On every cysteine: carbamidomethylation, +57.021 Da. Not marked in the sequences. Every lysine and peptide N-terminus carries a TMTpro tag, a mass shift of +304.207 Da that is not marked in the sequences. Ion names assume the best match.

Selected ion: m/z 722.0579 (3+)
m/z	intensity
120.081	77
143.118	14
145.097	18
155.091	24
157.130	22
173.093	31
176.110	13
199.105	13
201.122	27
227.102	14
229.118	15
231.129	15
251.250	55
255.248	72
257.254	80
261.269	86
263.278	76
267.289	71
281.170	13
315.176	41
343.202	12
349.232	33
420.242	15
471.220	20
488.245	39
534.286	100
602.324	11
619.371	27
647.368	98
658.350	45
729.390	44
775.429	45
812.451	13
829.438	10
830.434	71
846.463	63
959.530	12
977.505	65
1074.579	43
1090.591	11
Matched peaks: 488.25 y4 | 658.35 y6 +GL | 729.39 y7 +A | 830.43 y8 +T | 977.51 y9 +F | 1090.59 y10 +I | 420.24 b1 +D | 534.29 b2 +N | 647.37 b3 +I | 775.43 b4 +Q | 846.46 b5 +A | 1074.58 b7 +LD | 471.22 y4-NH3 | 829.44 b5-NH3 | 619.37 a3 | 145.10 TA-CO internal | 173.09 TA internal | 201.12 LD-CO internal | 227.10 PE internal | 229.12 LD internal | 120.08 Imm-F
Best candidate: DNIQALDIFTAGLPESR, probability 99%
Modified residues: only the fixed ones
Molecular formula: C89[13C]7H155N23[15N]2O31
Theoretical neutral mass: 2163.1496 Da
Backbone bonds with an ion: 11 of 16
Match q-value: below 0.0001

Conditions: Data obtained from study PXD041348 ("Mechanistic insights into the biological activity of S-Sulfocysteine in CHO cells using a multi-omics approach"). The sample is from Cricetulus griseus. Conditions of this sample: run type: fraction series; strain: CHO-K1 GS; material: cells; extract: tryptic peptides, high pH reversed-phase fraction; fraction: fraction 3. The proteins underwent trypsin digestion. MS instrument: timsTOF Pro.